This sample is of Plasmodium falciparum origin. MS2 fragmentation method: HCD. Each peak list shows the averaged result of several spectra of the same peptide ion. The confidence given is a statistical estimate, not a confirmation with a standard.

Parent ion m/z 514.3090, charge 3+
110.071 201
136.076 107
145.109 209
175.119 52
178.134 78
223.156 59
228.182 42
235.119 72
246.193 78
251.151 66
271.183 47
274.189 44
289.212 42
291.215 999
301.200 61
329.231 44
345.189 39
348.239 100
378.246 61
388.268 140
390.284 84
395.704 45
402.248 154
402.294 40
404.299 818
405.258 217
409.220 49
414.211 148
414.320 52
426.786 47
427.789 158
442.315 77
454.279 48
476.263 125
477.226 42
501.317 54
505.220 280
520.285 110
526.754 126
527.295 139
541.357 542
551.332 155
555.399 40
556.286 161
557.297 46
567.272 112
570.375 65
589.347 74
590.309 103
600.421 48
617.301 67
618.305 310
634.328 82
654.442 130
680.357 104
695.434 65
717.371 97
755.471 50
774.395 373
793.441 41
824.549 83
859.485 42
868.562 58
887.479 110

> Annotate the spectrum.
291.215 → y1
404.299 → y2
541.357 → y3
271.183 → y3(2+)
654.442 → y4
824.549 → y6
345.189 → b2
505.220 → b3
618.305 → b4
717.371 → b5
774.395 → b6
887.479 → b7
274.189 → y1-NH3
477.226 → a3
590.309 → a4
859.485 → a7
223.156 → internal-IH-CO
251.151 → internal-IH
110.071 → immonium H
145.109 → tag ion

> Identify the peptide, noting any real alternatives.
[iTRAQ4plex]-AEC[Carbamidomethyl]IVGLIHIK[iTRAQ4plex] (confidence 0.99)

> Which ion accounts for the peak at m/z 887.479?
m/z 887.479 is labelled b7, which refers to the first 7 residues (AECIVGL), charge 1+.

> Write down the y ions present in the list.
y1, y2, y3, y4 and y6.